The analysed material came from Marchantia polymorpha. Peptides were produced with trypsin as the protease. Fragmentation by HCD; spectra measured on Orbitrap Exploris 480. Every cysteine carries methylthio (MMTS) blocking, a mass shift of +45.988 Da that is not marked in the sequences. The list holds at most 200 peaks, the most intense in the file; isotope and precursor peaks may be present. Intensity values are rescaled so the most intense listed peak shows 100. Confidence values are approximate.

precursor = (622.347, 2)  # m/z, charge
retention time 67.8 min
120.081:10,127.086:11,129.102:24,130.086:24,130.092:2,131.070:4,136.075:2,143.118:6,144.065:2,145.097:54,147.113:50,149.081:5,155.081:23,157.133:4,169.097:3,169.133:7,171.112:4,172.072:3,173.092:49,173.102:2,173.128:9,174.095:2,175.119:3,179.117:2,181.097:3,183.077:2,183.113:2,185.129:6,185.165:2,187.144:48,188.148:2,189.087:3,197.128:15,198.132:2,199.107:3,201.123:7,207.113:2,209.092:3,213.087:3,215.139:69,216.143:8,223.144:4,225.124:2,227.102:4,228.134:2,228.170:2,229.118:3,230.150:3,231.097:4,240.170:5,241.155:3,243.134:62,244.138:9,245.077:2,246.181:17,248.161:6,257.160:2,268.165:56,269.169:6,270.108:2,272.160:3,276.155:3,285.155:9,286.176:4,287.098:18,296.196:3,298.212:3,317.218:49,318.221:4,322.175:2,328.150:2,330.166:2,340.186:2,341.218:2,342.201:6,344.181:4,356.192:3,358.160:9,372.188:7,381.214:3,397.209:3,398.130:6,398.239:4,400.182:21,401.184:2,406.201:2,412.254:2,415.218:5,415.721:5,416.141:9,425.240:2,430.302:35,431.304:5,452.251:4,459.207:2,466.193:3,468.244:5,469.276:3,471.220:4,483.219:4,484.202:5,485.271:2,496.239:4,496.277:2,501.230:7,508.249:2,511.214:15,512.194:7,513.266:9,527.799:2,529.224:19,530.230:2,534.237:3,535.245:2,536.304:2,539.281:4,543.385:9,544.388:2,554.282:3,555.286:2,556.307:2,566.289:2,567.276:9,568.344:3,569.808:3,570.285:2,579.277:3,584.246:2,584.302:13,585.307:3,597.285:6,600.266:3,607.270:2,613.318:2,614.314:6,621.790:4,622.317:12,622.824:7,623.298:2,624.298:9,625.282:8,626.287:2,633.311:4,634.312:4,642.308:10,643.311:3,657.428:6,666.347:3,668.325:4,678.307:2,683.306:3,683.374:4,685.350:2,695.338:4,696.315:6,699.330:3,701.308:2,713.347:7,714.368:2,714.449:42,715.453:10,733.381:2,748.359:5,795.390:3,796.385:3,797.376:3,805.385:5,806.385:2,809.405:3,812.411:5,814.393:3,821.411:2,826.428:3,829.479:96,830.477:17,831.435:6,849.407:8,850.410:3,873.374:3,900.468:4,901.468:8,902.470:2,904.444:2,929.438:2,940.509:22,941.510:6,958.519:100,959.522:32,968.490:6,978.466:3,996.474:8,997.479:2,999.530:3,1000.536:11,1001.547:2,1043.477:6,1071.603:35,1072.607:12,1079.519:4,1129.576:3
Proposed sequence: ATLEDGNIIAVK (0.99)
Modifications: none
Elemental formula: C54H94N14O19
Calculated mass: 1242.6820 Da
Explained intensity: 66%
Backbone bonds with an ion: 10 of 11
Stretches of unproven order: A1-T2
Ion assignments:
* 129.102 = y1-18
* 130.086 = y1-17
* 143.118 = internal-AV-28
* 145.097 = a2
* 147.113 = y1
* 155.081 = b2-18
* 157.133 = internal-IA-28
* 171.112 = internal-AV
* 172.072 = internal-GN
* 173.092 = b2
* 174.095 = b2 M+1
* 185.129 = internal-IA
* 187.144 = internal-TL-28
* 188.148 = internal-TL-28 M+1
* 197.128 = internal-TL-18
* 198.132 = internal-TL-18 M+1
* 215.139 = internal-TL
* 216.143 = internal-TL M+1
* 225.124 = internal-LE-18
* 228.134 = internal-NI
* 228.170 = y2-18
* 243.134 = internal-LE
* 244.138 = internal-LE M+1
* 245.077 = internal-ED
* 246.181 = y2
* 268.165 = b3-18
* 269.169 = b3-18 M+1
* 285.155 = internal-GNI
* 286.176 = b3
* 287.098 = internal-DGN
* 298.212 = internal-IIA
* 317.218 = y3
* 318.221 = y3 M+1
* 341.218 = internal-NII
* 344.181 = internal-TLE
* 358.160 = internal-LED
* 397.209 = b4-18
* 398.239 = internal-GNII
* 400.182 = internal-DGNI
* 401.184 = internal-DGNI M+1
* 412.254 = internal-NIIA
* 415.218 = b4
* 416.141 = internal-EDGN
* 430.302 = y4
* 431.304 = y4 M+1
* 459.207 = internal-TLED
* 536.304 = y10^2
* 543.385 = y5
* 544.388 = y5 M+1
* 657.428 = y6
* 701.308 = b7
* 714.449 = y7
* 715.453 = y7 M+1
* 814.393 = b8
* 829.479 = y8
* 830.477 = y8 M+1
* 940.509 = y9-18
* 941.510 = y9-18 M+1
* 958.519 = y9
* 959.522 = y9 M+1
* 1071.603 = y10
* 1072.607 = y10 M+1